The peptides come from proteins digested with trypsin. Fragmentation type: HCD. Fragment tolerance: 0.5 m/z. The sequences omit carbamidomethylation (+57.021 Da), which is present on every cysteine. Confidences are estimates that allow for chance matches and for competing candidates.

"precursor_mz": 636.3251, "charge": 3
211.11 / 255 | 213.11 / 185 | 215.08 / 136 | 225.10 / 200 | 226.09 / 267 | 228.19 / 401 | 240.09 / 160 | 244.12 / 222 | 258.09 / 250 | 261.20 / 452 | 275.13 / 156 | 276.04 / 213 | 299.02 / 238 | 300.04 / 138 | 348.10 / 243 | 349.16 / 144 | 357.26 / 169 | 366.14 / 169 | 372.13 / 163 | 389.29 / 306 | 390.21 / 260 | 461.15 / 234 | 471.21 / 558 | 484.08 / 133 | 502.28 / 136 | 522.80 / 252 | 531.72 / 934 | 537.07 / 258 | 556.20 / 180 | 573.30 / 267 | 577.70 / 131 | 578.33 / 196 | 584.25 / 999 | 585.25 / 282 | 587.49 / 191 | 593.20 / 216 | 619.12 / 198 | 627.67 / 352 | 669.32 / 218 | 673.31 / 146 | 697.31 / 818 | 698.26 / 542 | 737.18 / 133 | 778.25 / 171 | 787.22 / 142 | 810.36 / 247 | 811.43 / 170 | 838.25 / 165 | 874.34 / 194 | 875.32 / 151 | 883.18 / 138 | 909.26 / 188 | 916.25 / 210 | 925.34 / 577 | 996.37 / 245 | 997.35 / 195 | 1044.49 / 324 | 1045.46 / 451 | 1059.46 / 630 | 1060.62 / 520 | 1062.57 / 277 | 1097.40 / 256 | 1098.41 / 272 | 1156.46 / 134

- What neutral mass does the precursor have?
  That works out to 1905.953 Da: (m/z − 1.00728) × 3.

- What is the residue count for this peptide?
  18 residues.

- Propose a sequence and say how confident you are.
  RGAGEILLTSMDSDGEKK (0.99)

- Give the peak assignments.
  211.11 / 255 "none" | 213.11 / 185 "none" | 215.08 / 136 "none" | 225.10 / 200 "none" | 226.09 / 267 "none" | 228.19 / 401 "none" | 240.09 / 160 "none" | 244.12 / 222 "none" | 258.09 / 250 "y2-NH3" | 261.20 / 452 "none" | 275.13 / 156 "y2" | 276.04 / 213 "none" | 299.02 / 238 "none" | 300.04 / 138 "none" | 348.10 / 243 "none" | 349.16 / 144 "none" | 357.26 / 169 "none" | 366.14 / 169 "none" | 372.13 / 163 "none" | 389.29 / 306 "none" | 390.21 / 260 "none" | 461.15 / 234 "y4" | 471.21 / 558 "b5" | 484.08 / 133 "none" | 502.28 / 136 "none" | 522.80 / 252 "y14(3+)" | 531.72 / 934 "none" | 537.07 / 258 "none" | 556.20 / 180 "b11-H2O(2+) or a6" | 573.30 / 267 "none" | 577.70 / 131 "none" | 578.33 / 196 "none" | 584.25 / 999 "b6" | 585.25 / 282 "b6 iso1" | 587.49 / 191 "none" | 593.20 / 216 "none" | 619.12 / 198 "none" | 627.67 / 352 "none" | 669.32 / 218 "none" | 673.31 / 146 "none" | 697.31 / 818 "b7" | 698.26 / 542 "none" | 737.18 / 133 "none" | 778.25 / 171 "y7" | 787.22 / 142 "none" | 810.36 / 247 "b8" | 811.43 / 170 "none" | 838.25 / 165 "none" | 874.34 / 194 "none" | 875.32 / 151 "none" | 883.18 / 138 "none" | 909.26 / 188 "y8" | 916.25 / 210 "none" | 925.34 / 577 "none" | 996.37 / 245 "y9" | 997.35 / 195 "y9 iso1" | 1044.49 / 324 "none" | 1045.46 / 451 "none" | 1059.46 / 630 "none" | 1060.62 / 520 "none" | 1062.57 / 277 "none" | 1097.40 / 256 "y10" | 1098.41 / 272 "none" | 1156.46 / 134 "none"

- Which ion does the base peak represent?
  Peak m/z 584.25 -> b6: the first 6 residues (RGAGEI), charge 1+.

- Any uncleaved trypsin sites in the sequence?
  2 left uncut: after R1 and K17.

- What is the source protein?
  Imidazole glycerol phosphate synthase subunit HisF (hisF, O34727), residues 165 to 182.